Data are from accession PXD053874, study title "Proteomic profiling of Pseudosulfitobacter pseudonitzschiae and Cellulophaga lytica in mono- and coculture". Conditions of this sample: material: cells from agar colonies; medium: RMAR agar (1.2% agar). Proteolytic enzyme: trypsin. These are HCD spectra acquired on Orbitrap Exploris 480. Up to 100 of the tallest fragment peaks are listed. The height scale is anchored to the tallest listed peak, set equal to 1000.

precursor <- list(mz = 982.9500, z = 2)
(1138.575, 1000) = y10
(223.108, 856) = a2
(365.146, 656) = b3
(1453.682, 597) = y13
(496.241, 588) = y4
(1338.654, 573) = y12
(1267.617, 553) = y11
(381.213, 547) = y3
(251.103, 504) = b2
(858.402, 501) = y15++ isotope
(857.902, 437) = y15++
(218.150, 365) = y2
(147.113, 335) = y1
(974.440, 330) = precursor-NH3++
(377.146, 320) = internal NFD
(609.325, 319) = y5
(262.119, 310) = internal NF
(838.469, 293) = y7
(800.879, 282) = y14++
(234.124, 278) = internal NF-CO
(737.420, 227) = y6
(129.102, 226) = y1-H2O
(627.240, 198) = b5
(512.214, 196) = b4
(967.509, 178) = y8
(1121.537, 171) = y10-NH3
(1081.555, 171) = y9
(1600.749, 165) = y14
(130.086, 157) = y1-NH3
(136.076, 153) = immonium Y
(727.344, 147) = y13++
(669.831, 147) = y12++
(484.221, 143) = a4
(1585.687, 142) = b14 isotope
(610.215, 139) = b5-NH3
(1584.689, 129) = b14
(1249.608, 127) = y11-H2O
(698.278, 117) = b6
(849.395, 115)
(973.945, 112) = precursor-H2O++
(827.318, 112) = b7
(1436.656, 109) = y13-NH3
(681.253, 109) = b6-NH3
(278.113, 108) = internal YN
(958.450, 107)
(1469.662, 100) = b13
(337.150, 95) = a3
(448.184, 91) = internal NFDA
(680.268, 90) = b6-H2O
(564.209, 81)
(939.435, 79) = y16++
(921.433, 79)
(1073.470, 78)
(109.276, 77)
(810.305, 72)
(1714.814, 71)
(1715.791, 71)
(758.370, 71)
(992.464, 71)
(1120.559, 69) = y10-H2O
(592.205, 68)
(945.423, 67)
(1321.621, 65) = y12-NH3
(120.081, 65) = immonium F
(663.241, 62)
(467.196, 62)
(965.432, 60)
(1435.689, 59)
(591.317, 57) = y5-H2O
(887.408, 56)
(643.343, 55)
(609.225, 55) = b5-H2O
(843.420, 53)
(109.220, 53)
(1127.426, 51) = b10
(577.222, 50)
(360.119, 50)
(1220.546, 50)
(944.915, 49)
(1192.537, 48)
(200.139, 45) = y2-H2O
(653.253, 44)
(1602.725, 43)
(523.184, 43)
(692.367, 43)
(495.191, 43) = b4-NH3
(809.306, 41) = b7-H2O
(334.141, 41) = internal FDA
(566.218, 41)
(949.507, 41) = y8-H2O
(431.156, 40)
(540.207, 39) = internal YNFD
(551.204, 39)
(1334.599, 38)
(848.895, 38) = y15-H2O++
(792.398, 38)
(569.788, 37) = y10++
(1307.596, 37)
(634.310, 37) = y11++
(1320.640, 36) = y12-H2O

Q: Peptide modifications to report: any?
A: Modifications to report: none.

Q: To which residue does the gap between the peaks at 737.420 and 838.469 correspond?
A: The step is 101.049; threonine (T) has residue mass 101.048 and matches it.

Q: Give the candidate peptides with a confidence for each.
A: SYNFDAEGNETKIDYAK, 99%

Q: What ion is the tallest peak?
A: That's y10 at m/z 1138.575, in other words the last 10 residues (GNETKIDYAK), charge 1+.

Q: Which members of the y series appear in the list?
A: y1, y2, y3, y4, y5, y6, y7, y8, y9, y10, y11, y12, y13, y14, y15 and y16.